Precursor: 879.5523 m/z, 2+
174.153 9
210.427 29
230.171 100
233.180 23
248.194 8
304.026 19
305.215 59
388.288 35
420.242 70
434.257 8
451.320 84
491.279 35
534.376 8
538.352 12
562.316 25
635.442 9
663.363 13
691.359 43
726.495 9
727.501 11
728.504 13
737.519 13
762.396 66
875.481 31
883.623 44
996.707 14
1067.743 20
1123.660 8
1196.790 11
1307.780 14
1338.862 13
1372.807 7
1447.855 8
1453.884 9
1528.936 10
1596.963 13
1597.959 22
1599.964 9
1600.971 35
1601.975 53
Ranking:
1) [TMTpro]-DAAEAIK[TMTpro]K[TMTpro] | near certain, 99%
Modified residues: a TMTpro tag on the N-terminus, a TMTpro tag on K7 and a TMTpro tag on K8
Precursor error: +1.8 ppm
Explained intensity: 54%
Bonds covered: 7 of 7
Residues whose order the peaks leave open: none
Marked peaks: 305.22: tag ion, 420.24: b1, 451.32: y1, 491.28: b2, 534.38: y4(2+), 562.32: b3, 663.36: a4, 691.36: b4, 762.40: b5, 875.48: b6, 883.62: y2, 996.71: y3, 1067.74: y4, 1196.79: y5, 1307.78: b7, 1338.86: y7

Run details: Origin (species): Rattus norvegicus. Male Wistar rats were fed the direct thyroid toxicant propylthiouracil or the indirect toxicant phenytoin at two doses for 2 or 4 weeks, or 4 weeks plus 2 weeks recovery, with vehicle-diet controls, to study thyroid toxicity by multi-omics. Liver and thyroid proteomes were measured in TMTpro 16-plex mixes, each combining treatment groups, controls and a pooled reference. The runs here are the two fractions of one liver TMT mix. The sample: strain: Wistar (RjHan:WI), male; material: liver; fraction: 1. Peptides were generated by digestion with trypsin. Acquired on Q Exactive HF with HCD.